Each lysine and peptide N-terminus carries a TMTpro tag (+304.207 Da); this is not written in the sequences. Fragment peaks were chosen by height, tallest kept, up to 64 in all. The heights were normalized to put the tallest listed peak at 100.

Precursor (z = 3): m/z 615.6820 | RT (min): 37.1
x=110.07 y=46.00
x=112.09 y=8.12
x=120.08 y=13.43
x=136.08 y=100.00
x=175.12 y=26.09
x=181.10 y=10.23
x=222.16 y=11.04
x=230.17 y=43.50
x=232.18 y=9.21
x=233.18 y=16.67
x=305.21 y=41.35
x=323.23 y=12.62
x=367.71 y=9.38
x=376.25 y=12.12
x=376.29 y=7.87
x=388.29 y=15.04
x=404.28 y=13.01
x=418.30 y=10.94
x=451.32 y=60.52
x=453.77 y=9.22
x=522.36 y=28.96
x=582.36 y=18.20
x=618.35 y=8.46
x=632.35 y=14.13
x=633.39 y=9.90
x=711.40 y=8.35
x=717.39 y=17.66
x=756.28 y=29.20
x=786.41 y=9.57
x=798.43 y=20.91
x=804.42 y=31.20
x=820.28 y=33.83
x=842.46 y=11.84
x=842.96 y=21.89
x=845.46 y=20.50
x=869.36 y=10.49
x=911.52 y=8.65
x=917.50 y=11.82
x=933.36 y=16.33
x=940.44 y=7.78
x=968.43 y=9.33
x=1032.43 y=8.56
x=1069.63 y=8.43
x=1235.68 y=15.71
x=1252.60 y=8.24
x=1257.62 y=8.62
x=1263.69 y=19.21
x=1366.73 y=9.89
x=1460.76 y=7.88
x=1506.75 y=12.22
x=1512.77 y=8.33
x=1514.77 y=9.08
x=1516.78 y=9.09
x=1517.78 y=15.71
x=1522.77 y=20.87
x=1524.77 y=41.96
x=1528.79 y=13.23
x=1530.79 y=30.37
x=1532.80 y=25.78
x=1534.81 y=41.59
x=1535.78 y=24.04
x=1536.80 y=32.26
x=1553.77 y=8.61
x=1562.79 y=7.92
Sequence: ASRDSILSEMK
Certainty: very strong
Competing matches: n/a
Modified residues: only the fixed ones; Theoretical neutral mass: 1844.0323 Da; Explained intensity: 23%; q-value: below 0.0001; Source protein: Structural maintenance of chromosomes protein 3 (SMC3, Q9UQE7); Protein's organism: Homo sapiens
What each peak is: y(1) 451.32, y(2) 582.36, y(3) 711.40, y(4) 798.43, y(5) 911.52, b(1) 376.25, b(4)^2 367.71, b(9) 1263.69, b(9)^2 632.35, b(4)-NH3 717.39, b(5)-NH3 804.42, b(6)-NH3 917.50, imm(R-NH3) 112.09, intact tag 305.21

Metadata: Sample: Homo sapiens. Recorded for this sample: strain: LNCaP; material: nuclear lysate. The protein sample was treated with trypsin for digestion. Fragmentation was carried out by HCD, with Orbitrap Exploris 480 as the instrument.